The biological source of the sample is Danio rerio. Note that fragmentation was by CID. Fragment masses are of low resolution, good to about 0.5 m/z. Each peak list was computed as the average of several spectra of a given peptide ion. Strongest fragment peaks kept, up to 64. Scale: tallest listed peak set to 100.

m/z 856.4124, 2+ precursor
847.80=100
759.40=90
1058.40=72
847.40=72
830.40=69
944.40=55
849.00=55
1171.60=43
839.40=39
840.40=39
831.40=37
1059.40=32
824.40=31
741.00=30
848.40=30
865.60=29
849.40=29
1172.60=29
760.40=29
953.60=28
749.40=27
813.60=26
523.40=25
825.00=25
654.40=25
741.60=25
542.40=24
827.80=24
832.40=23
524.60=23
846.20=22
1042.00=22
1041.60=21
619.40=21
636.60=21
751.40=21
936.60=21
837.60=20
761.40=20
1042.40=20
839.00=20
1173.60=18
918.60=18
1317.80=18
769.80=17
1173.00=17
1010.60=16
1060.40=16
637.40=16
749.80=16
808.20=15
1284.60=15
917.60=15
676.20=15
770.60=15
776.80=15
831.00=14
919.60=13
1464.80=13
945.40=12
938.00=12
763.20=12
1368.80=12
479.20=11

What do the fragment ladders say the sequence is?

A precursor at m/z 856.4124 with charge 2+ means a neutral mass of 1710.810 Da.

y series, reading in from the C-terminus, initial value water plus a proton (19.018):
y? 542.40: +523.38 = a gap, left open
y? 759.40: +217.00 = a gap that may be C + N (this step gives no order)
y? 830.40: +71.00 = A
y? 944.40: +114.00 = N
y? 1058.40: +114.00 = N
y? 1171.60: +113.20 = L/I
y? 1284.60: +113.00 = L/I
Step from the last y ion to MH+: 427.22 = a gap, left open

Reading the b ions from the N-terminus, with a proton (1.007) as the start:
b? 654.40: +653.39 = a gap, left open
b? 953.60: +299.20 = a gap that may be L/I + W (this step gives no order)
b? 1010.60: +57.00 = G
b? 1317.80: +307.20 = a gap, left open
b? 1464.80: +147.00 = perhaps F, or M(+15.99)
MH+ less water exceeds the last b ion by 229.01, corresponding to a gap that may be D + N, or K/Q + T (this step gives no order)

Across the two ladders, b 1010.60 to the complement of y 542.40: 159.82 = a gap that may be C + G (this step gives no order)
Across the two ladders, b 1317.80 to the complement of y 542.40: 147.38 = perhaps F, or M(+15.99)

From these steps alone: [gap 427.22]LLNNAG[gap 159.82][gap 147.38][gap 147.00][gap 229.01]. L is written for L/I.

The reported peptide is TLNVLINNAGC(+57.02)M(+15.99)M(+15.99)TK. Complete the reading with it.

427.22 = TLNV (calculated 427.243)
159.82 = C(+57.02) (calculated 160.031)
147.38 = M(+15.99) (calculated 147.035)
147.00 = M(+15.99) (calculated 147.035)
229.01 = TK (calculated 229.143)
Peptide mass: 1710.810 Da (calculated).

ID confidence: 0.99
Interpreted peaks:
- 542.40: y4
- 759.40: y6
- 830.40: y7
- 944.40: y8
- 1058.40: y9
- 1171.60: y10
- 1284.60: y11
- 749.40: y13^2
- 654.40: b6
- 953.60: b9
- 1010.60: b10
- 1317.80: b12
- 1464.80: b13
- 523.40: b5-18
- 636.60: b6-18
- 751.40: b7-17
- 865.60: b8-17
- 936.60: b9-17
- 847.80: precursor-18^2
- 760.40: y6 iso1
- 945.40: y8 iso1
- 1059.40: y9 iso1
- 1172.60: y10 iso1